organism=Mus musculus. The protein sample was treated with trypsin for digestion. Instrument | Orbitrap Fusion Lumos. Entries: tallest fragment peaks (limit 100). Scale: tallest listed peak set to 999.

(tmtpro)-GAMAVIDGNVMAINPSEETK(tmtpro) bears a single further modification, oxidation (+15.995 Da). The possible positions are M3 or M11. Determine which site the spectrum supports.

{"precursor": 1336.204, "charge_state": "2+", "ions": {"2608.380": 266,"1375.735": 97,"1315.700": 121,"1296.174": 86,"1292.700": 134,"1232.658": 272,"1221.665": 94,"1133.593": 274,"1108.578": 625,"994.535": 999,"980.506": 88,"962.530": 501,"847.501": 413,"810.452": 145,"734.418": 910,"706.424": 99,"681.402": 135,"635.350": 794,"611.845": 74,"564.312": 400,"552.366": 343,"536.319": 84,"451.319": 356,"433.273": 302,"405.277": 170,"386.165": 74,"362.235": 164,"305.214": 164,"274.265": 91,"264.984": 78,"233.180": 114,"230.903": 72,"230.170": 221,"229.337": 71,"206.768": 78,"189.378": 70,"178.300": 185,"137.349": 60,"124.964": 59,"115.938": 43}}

M11 bears the modification, and the peptide is (tmtpro)-GAMAVIDGNVM(ox)AINPSEETK(tmtpro). The modification must be on M11, not on M3, to fit b4 at 635.350, b5 at 734.418 and b7 at 962.530.

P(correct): 0.99
Fragment annotation: y1 = 451.319; y2 = 552.366; y4 = 810.452; y6 = 994.535; y7 = 1108.578; y8 = 1221.665; y9 = 1292.700; b1 = 362.235; b2 = 433.273; b3 = 564.312; b4 = 635.350; b5 = 734.418; b6 = 847.501; b7 = 962.530; b9 = 1133.593; b10 = 1232.658; y10-CH4SO = 1375.735; b11-CH4SO = 1315.700; a2 = 405.277; a3 = 536.319; a5 = 706.424; internal-DGNV = 386.165; tag ion = 305.214